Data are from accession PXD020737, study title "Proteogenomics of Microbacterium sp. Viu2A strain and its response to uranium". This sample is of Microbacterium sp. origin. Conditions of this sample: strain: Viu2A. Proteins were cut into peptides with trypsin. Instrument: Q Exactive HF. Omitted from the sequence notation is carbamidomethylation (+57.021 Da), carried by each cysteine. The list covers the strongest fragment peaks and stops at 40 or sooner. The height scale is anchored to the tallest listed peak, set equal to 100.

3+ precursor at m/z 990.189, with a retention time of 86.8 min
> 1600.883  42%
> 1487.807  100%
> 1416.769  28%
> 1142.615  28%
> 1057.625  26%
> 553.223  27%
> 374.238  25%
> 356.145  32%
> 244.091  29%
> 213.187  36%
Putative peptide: LAQDTGVPEENTIIASNGTVIDLKDGVAK, 60%; else other, 40%
Observed mass: 2967.545 Da
Assigned peaks: 244.091 int QD; 356.145 int PEE; 374.238 y4; 1057.625 y10; 1142.615 y22++; 1416.769 y14; 1487.807 y15; 1600.883 y16